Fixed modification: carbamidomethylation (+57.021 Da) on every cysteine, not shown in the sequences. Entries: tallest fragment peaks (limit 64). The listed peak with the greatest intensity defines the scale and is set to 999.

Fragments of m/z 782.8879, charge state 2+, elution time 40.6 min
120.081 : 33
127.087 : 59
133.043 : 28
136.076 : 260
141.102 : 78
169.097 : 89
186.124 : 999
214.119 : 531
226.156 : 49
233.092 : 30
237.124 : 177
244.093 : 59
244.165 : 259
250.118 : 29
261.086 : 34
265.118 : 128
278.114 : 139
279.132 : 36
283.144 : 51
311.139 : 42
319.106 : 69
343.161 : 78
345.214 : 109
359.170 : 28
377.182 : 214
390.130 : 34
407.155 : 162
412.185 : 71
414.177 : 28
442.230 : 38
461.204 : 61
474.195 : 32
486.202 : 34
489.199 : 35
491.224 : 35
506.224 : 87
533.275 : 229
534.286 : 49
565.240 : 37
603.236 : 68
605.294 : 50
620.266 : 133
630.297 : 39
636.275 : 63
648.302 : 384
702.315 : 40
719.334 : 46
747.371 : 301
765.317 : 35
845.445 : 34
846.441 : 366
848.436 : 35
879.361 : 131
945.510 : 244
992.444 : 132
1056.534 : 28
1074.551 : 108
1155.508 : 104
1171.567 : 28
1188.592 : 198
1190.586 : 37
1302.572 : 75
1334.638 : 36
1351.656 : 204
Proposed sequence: NVYNEVVVN[Deamidated]GMTPK
Confidence in the match: very strong, 99%
Modified residues: deamidation on N9
Chemical formula: C68H109N17O23S
Calculated monoisotopic mass: 1563.7603 Da
Error: +0.6 ppm
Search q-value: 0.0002
Taxon: Psylliodes chrysocephalus
Measured neutral mass: 1563.761 Da
Peaks accounted for: imm(Y) 136.076, a2 186.124, b2 214.119, y2-H2O 226.156, internal NE 244.093, y2 244.165, internal YN-CO 250.118, internal YN 278.114, internal NEV 343.161, y3 345.214, b3-H2O 359.170, b3 377.182, internal YNE 407.155, internal NEVV 442.230, b4-NH3 474.195, b4 491.224, internal VYNE 506.224, y5 533.275, b5-NH3 603.236, b5 620.266, y6-H2O 630.297, y6 648.302, b6-NH3 702.315, b6 719.334, y7 747.371, y8 846.441, y9 945.510, y10-H2O 1056.534, y10 1074.551, y11-NH3 1171.567, y11 1188.592, y12-NH3 1334.638, y12 1351.656

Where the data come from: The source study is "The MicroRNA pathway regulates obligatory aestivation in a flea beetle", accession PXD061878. Organism(s): Psylliodes chrysocephalus. Sample details: material: whole body, adult females (pool of 4). Proteins were proteolysed with trypsin. These are HCD spectra acquired on Q Exactive.